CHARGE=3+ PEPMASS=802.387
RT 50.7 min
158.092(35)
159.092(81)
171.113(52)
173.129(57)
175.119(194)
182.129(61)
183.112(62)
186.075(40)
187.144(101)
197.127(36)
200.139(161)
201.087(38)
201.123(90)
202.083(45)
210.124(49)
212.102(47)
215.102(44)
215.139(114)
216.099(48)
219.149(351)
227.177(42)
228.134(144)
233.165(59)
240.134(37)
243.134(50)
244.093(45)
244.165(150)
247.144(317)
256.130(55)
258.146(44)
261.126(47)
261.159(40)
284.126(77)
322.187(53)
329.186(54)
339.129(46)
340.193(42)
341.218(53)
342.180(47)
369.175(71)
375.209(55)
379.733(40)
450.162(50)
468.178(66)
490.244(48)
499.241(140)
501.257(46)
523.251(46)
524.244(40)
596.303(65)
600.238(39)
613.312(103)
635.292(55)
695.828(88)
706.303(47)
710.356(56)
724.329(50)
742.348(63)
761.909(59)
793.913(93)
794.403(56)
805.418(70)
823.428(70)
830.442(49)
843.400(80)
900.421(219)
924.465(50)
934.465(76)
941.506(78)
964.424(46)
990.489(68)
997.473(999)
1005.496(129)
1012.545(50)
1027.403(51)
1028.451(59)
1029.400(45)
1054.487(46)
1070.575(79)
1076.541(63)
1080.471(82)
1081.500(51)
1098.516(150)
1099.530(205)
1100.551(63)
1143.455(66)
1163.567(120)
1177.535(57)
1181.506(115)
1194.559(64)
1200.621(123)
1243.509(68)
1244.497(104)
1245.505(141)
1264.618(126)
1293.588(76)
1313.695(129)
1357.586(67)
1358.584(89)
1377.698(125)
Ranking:
1. SNGPEPAAELNNLTPGTEYQFR | near certain, 99%
Modified residues: none
Theoretical neutral mass: 2404.1295 Da
Explained intensity: 30%
Bond coverage: 10 of 21
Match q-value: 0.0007
Measured neutral mass: 2404.139 Da
Residues whose order the peaks leave open: S1-N2, G3-A8, E9-L13, Y19-Q20
Peak identities: 158.092 y(1)-17 | 175.119 y(1) | 202.083 b(2) | 240.134 int. PAA | 256.130 int. TPG | 284.126 int. GPE | 322.187 y(2) | 339.129 b(4)-17 | 342.180 int. LNN | 369.175 int. EPAA | 468.178 b(5)-17 | 499.241 y(8)^2 | 596.303 int. PAAELN | 613.312 y(4) | 724.329 b(8) | 742.348 y(5) | 843.400 y(6) | 900.421 y(7) | 997.473 y(8) | 1081.500 y(9)-17 | 1098.516 y(9)

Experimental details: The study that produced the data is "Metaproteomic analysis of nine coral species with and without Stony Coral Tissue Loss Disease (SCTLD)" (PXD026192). Conditions of this sample: organism: Pseudodiploria strigosa; material: coral nubbin (tissue with skeleton). Protease: trypsin. Recorded on Orbitrap Fusion Lumos.